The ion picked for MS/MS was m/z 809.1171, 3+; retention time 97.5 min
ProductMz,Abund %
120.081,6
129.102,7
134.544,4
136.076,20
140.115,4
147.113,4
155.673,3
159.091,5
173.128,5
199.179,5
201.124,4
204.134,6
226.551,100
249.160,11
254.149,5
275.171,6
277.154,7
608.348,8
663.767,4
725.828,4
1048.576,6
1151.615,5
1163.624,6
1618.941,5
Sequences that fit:
- YLSAFGKAPLLLSDELVYGIAGK, probability 0.90
Modified residues: none; Molecular formula: C115H181N25O32; Error: -0.4 ppm; From protein: Alcohol dehydrogenase iron-type/glycerol dehydrogenase GldA domain-containing protein (FOMPIDRAFT_1024639, S8FJF4); Position in protein: 31-53; Stretches of unproven order: Y1-L2, S3-L10, L11-V17, Y18-I20
Ion assignments:
120.081: immonium F
129.102: y1-H2O
136.076: immonium Y
147.113: y1
204.134: y2
249.160: a2
275.171: y3
277.154: b2
608.348: y6
1048.576: b10

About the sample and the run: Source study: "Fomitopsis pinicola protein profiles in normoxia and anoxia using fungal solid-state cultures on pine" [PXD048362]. Species: Fomitopsis pinicola. Peptides were generated by digestion with trypsin. Data were collected on Orbitrap Exploris 480.